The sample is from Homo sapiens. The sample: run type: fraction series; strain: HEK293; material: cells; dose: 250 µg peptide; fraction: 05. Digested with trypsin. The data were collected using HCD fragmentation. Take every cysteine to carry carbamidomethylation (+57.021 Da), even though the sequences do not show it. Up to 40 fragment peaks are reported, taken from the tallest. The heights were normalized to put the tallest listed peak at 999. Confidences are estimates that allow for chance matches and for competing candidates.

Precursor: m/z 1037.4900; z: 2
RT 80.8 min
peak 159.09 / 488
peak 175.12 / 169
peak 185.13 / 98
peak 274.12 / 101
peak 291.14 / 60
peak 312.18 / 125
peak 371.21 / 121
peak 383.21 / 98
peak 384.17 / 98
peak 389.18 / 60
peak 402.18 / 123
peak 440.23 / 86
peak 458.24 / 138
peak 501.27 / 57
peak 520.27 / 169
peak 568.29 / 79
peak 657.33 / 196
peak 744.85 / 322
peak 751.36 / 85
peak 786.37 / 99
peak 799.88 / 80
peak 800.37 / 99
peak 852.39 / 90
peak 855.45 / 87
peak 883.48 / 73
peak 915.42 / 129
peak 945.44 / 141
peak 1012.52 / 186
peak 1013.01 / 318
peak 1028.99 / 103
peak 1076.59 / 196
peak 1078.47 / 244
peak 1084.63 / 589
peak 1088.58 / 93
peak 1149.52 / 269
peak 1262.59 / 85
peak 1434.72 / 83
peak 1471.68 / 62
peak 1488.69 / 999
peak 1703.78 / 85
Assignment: AIWSQPELAYEEHHAHR (prob. 99%)
Modified residues: none
Formula: C93H132N28O27
Calculated mass: 2072.9817 Da
Precursor mass error: -7.8 ppm
Share of listed intensity explained: 72%
Bonds covered: 14 of 16
Source protein: Xaa-Arg dipeptidase (PM20D2, Q8IYS1)
Residues: 44-60
Taxon: Homo sapiens
Observed mass: 2072.965 Da
Stretches of unproven order: A1-I2, P6-E7
Peak assignments: 1488.69 -> y12 | 159.09 -> imm W | 744.85 -> y12(2+) | 1149.52 -> y9 | 1078.47 -> y8 | 657.33 -> y5 | 520.27 -> y4 | 175.12 -> y1 | 945.44 -> y15(2+) | 458.24 -> b4 | 915.42 -> y7 | 312.18 -> y2 | 402.18 -> internal-WSQ | 371.21 -> b3 | 1028.99 -> precursor-17(2+) | 274.12 -> internal-WS | 786.37 -> y6 | 800.37 -> y13-17(2+) | 383.21 -> y3 | 384.17 -> internal-WSQ-18 | 185.13 -> b2 | 852.39 -> y14(2+) | 440.23 -> b4-18 | 1262.59 -> y10 | 1703.78 -> y14 | 799.88 -> y13-18(2+) | 568.29 -> b5-18 | 1471.68 -> y12-17